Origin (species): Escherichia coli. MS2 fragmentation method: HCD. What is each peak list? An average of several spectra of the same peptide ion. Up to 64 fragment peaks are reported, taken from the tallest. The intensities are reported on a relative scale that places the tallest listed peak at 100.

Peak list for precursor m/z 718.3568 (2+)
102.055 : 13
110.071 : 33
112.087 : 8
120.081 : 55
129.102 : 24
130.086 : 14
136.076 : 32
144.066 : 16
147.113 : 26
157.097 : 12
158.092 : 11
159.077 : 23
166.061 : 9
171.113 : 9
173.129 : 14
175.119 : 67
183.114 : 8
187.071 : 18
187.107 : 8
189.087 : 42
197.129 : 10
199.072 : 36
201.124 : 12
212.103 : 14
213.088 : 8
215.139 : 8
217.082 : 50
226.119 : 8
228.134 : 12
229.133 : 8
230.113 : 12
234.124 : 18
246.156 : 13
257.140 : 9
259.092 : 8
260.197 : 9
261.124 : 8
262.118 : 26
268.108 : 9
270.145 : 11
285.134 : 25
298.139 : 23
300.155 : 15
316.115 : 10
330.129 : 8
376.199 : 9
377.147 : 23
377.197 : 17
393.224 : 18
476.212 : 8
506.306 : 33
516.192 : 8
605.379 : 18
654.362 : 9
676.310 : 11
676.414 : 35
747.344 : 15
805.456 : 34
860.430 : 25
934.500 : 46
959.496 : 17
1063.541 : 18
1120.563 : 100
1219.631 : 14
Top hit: DTVGEEEAVLFAR [confident]
PTMs: none; Formula: C62H98N16O23; Matched intensity: 64%; Bond coverage: 11 of 12; Protein's organism: Escherichia coli; Residues the ladder does not order: D1-T2
Ions assigned:
ion	m/z
y10	1120.563
y1	175.119
Imm-F	120.081
b2	217.082
y8	934.500
a2	189.087
b2-H2O	199.072
y6	676.414
y7	805.456
y4	506.306
internal-VG-CO	129.102
b3-H2O	298.139
internal-GE-CO	159.077
y3	393.224
internal-GE	187.071
y5	605.379
y9	1063.541
internal-EAV	300.155
internal-TV-CO	173.129
y11	1219.631
Imm-E	102.055
y2	246.156
internal-TV	201.124
internal-VG	157.097
y1-NH3	158.092
internal-GEE	316.115
internal-AV	171.113
y3-NH3	376.199
internal-EEA	330.129
internal-EE	259.092
internal-TV-H2O	183.114
y2-NH3	229.133
Imm-R-NH3	112.087